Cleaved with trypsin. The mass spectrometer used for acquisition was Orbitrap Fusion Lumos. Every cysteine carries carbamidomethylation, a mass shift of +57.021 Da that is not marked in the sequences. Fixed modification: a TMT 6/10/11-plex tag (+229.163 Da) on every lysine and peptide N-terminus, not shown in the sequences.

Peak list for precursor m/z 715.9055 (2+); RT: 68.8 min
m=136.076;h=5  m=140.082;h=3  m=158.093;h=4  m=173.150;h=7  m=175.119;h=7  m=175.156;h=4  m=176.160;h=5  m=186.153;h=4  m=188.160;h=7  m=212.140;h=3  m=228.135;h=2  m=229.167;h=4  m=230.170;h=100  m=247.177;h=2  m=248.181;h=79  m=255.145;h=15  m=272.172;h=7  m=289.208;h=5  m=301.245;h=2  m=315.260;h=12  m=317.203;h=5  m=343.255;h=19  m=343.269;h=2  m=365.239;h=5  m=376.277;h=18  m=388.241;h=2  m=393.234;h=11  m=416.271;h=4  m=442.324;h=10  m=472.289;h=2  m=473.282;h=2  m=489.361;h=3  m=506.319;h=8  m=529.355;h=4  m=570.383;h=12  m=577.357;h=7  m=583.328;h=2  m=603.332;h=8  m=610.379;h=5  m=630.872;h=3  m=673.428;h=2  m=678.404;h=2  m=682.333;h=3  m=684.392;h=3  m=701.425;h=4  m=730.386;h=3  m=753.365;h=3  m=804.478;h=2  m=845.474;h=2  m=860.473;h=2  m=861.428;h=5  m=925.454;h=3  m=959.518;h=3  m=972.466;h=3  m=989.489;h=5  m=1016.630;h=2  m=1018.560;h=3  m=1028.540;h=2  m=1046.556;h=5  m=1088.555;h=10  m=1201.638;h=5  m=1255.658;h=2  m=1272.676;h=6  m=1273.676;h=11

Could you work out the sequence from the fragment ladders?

Converting the precursor at m/z 715.9055 (2+) to neutral mass gives 1429.796 Da.

y series (read from the C-terminus; start 19.018, water plus a proton):
y1 175.119: +156.101 = R
y2 272.172: +97.053 = P
y4 472.289: +200.117 = a gap (could be L/I + S, or T + V, in either order)
y? 730.386: +258.097 = a gap consistent with E + E
y? 861.428: +131.042 = M
y? 989.489: +128.061 = Q
y? 1088.555: +99.066 = V
Delta (MH+ - last y): 342.25 = L/I with the terminal +229.16

Start at 1.007 (a proton) and follow the b series from the N-terminus:
b1 343.255: +342.248 = L/I with the terminal +229.16
b2 442.324: +99.069 = V
b3 570.383: +128.059 = Q
b4 701.425: +131.042 = M
b6 845.474: +144.049 = a gap (could be G + S, in either order)
b7 959.518: +114.044 = N
b8 1046.556: +87.038 = S
From: last b ion; to: whole peptide (MH+ - H2O); difference: 366.24 = an unread stretch

The complement of y 272.172 lies 113.08 from b 1046.556: L/I

Together the steps give LVQM(144.049 Da)NSLPR, with each open stretch written as its mass. L stands for leucine or isoleucine, which have the same mass.

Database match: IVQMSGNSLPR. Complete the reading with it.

SG accounts for the 144.049 gap (calc. 144.053).
Its calculated mass is 1429.791 Da, and the precursor gives 1429.796.

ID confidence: firm
Peak labels:
158.093	y1-NH3
175.119	y1
230.170	whole tag
255.145	y2-NH3
272.172	y2
315.260	a1
343.255	b1
442.324	b2
472.289	y4
570.383	b3
673.428	a4
684.392	b4-NH3
701.425	b4
730.386	y7
845.474	b6
861.428	y8
959.518	b7
972.466	y9-NH3
989.489	y9
1018.560	a8
1028.540	b8-H2O
1046.556	b8
1088.555	y10